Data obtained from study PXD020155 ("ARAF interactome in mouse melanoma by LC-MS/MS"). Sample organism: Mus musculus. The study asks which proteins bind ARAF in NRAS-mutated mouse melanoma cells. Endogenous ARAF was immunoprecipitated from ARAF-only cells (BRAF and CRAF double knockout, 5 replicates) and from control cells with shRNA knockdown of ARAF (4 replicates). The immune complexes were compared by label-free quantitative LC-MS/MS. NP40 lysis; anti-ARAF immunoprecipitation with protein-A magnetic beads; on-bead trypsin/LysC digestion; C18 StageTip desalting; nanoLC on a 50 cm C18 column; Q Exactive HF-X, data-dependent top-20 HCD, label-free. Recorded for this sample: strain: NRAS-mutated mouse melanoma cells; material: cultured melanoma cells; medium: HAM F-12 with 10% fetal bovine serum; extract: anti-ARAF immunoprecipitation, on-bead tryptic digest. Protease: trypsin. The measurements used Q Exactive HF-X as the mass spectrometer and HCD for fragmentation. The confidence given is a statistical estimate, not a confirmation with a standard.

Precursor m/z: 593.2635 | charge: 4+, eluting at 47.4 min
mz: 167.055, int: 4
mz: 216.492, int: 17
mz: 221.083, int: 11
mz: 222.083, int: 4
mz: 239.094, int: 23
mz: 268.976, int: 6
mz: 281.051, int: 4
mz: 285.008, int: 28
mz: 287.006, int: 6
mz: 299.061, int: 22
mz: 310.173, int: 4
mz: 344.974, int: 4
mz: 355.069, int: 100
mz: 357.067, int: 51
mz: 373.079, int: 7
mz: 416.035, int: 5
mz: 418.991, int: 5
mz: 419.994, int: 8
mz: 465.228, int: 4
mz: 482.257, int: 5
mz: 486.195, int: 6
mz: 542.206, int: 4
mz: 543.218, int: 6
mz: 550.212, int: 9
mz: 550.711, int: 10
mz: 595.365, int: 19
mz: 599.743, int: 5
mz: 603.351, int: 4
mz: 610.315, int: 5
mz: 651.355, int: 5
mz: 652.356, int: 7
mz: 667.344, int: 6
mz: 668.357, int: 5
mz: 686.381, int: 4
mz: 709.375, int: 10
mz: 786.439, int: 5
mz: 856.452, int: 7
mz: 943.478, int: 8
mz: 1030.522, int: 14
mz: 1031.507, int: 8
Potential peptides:
- RNGHNEM[Oxidation]DEPM[Oxidation]FTQPLMYK: tentative
- RNGHNEM[Oxidation]DEPMFTQPLM[Oxidation]YK: speculative
Observed mass: 2369.025 Da
Peak assignments under the best match: 310.173 y2 | 465.228 b4 | 550.212 b9++ | 550.711 b9++ 13C | 651.355 y5